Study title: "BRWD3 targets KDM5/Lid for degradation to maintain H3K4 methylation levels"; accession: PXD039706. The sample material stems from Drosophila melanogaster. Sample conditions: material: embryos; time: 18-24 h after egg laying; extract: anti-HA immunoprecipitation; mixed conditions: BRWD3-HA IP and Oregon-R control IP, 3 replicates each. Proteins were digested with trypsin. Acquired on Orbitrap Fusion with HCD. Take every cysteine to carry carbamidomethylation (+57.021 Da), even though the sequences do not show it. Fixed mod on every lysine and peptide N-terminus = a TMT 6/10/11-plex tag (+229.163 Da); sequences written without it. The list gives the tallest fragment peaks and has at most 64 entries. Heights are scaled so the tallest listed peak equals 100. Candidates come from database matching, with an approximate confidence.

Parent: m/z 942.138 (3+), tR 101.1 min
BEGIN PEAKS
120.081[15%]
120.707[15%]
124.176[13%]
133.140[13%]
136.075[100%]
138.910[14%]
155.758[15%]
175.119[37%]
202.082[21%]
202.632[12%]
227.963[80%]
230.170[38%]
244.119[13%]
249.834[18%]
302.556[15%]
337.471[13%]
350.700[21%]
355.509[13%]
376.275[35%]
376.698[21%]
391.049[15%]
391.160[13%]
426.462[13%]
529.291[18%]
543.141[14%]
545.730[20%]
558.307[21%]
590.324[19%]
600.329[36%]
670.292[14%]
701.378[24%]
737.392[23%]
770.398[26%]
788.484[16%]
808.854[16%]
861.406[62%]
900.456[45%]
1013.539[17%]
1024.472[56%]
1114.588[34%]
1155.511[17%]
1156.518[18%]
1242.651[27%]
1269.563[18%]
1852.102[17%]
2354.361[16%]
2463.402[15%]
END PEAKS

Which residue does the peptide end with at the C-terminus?
R = arginine.

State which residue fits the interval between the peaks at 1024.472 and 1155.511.
Difference 131.039, in line with methionine (M) (residue mass 131.040).

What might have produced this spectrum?
NQGATCYMNSLLQTLYFTNSLR
Posterior probability: 0.99
Other candidates: none

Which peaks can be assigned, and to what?
120.081 imm(F); 136.075 imm(Y); 175.119 y1; 202.082 internal NS; 230.170 whole tag; 529.291 b3; 590.324 y5; 600.329 b4; 701.378 b5; 737.392 y6; 861.406 b6; 900.456 y7; 1013.539 y8; 1024.472 b7; 1114.588 y9; 1155.511 b8; 1156.518 b8 iso1; 1242.651 y10; 1269.563 b9

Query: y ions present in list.
y1, y5, y6, y7, y8, y9 and y10.

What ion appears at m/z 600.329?
The identity of the m/z 600.329 peak is b4: the first 4 residues (NQGA), charge 1+.